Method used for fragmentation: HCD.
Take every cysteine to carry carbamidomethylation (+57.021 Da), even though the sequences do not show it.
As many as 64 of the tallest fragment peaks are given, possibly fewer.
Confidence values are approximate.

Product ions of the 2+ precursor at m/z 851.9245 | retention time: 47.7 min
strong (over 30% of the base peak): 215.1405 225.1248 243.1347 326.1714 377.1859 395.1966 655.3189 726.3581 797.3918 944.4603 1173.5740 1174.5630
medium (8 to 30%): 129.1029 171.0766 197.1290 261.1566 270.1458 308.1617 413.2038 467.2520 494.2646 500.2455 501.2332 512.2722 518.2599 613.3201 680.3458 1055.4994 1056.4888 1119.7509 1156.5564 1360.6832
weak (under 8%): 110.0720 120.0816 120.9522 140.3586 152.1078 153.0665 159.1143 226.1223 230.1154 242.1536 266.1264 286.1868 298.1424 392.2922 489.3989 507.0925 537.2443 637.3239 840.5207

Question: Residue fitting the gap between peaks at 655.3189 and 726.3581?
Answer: The residue matching the gap of 71.0392 is alanine (A), residue mass 71.0371.

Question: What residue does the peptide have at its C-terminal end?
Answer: Residue: lysine (K).

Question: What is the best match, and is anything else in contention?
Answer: ELTSVTQFAAHQENK
Confidence: 0.99
Other contenders: none close

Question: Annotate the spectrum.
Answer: {"261.1566": "y2", "518.2599": "y4", "655.3189": "y5", "726.3581": "y6", "797.3918": "y7", "944.4603": "y8", "1173.5740": "y10", "680.3458": "y12++", "243.1347": "b2", "129.1029": "y1-H2O", "500.2455": "y4-H2O", "501.2332": "y4-NH3", "1055.4994": "y9-NH3", "1156.5564": "y10-NH3", "225.1248": "b2-H2O", "326.1714": "b3-H2O", "413.2038": "b4-H2O", "512.2722": "b5-H2O", "613.3201": "b6-H2O", "215.1405": "a2", "230.1154": "internal TQ", "266.1264": "internal HQ", "377.1859": "internal TQF", "110.0720": "immonium H", "120.0816": "immonium F"}